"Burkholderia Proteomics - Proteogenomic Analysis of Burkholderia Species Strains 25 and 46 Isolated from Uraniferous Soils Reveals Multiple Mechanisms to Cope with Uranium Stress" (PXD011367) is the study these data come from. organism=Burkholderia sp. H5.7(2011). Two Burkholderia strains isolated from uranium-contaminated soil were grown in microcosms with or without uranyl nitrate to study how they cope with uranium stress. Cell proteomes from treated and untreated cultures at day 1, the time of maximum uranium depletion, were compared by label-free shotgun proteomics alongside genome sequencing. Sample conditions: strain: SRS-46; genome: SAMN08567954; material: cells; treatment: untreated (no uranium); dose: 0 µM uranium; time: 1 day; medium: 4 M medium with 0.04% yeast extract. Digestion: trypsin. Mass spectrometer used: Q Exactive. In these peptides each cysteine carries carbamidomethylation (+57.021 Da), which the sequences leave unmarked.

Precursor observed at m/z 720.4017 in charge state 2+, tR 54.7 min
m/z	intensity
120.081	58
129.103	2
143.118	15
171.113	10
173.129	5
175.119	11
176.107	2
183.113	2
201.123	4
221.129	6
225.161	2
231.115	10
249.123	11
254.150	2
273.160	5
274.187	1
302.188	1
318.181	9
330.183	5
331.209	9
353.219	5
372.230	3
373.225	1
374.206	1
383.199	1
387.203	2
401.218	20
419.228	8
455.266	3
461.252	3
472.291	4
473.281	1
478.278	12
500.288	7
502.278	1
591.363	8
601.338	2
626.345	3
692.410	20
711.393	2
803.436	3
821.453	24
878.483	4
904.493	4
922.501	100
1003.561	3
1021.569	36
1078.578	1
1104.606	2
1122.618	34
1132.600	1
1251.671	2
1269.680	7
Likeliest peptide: GLFTVTETLFGVR
Confidence in the match: almost certain, 99%
Mods: none; Error: +4.7 ppm; Matched intensity: 91%; Precursor neutral mass: 1438.789 Da; Order taken from the database: G1-L2
Assignments: 120.081: F immonium | 143.118: a2 | 171.113: b2 | 173.129: int(TV-CO) | 175.119: y1 | 183.113: int(TV-H2O) | 201.123: int(TV) | 221.129: int(FT-CO) | 231.115: int(FT-H2O) | 249.123: int(FT) | 274.187: y2 | 318.181: b3 | 331.209: y3 | 401.218: b4-H2O | 419.228: b4 | 461.252: y4-NH3 | 478.278: y4 | 500.288: b5-H2O | 502.278: y9-H2O++ | 591.363: y5 | 601.338: b6-H2O | 626.345: y11-H2O++ | 692.410: y6 | 711.393: prec-H2O++ | 803.436: y7-H2O | 821.453: y7 | 904.493: y8-H2O | 922.501: y8 | 1003.561: y9-H2O | 1021.569: y9 | 1104.606: y10-H2O | 1122.618: y10 | 1251.671: y11-H2O | 1269.680: y11